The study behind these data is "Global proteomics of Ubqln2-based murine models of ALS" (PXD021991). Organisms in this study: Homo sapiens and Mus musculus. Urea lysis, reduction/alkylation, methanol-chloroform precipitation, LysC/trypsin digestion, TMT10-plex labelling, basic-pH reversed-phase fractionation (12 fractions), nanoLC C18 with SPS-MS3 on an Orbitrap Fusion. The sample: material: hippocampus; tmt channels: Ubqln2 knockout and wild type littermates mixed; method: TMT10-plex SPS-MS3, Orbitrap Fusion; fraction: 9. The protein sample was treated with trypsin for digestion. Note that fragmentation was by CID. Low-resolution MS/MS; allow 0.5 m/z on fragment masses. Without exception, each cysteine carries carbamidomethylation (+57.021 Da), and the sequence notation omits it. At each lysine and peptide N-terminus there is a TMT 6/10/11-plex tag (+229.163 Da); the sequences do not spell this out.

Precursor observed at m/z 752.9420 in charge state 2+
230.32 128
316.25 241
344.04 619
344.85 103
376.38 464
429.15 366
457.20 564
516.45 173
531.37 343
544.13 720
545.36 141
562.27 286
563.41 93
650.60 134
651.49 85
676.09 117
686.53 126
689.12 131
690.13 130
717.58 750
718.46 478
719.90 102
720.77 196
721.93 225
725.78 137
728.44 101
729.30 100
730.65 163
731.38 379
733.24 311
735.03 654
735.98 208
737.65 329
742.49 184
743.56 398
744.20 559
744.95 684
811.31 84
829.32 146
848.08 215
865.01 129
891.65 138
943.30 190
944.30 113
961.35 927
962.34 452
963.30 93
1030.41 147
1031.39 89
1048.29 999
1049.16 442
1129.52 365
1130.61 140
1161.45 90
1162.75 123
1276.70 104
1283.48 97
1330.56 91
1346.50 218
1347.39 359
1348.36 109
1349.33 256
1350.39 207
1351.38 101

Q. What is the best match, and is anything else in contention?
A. NISPSTNSVK
How sure: near certain, 99%

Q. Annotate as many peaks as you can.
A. 316.25 a1 | 344.04 b1 | 376.38 y1 | 429.15 a2 | 457.20 b2 | 544.13 b3 | 562.27 y3 | 563.41 y3 iso1 | 676.09 y4 | 728.44 b5 | 744.20 parent-H2O++ | 811.31 b6-H2O | 829.32 b6 | 943.30 b7 | 944.30 b7 iso1 | 961.35 y7 | 962.34 y7 iso1 | 1030.41 b8 | 1031.39 b8 iso1 | 1048.29 y8 | 1049.16 y8 iso1 | 1129.52 b9 | 1130.61 b9 iso1 | 1161.45 y9

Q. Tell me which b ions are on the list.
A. b1, b2, b3, b5, b6, b7, b8 and b9.

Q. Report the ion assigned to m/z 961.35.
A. The signal at m/z 961.35 corresponds to y7, namely the last 7 residues (PSTNSVK), charge 1+.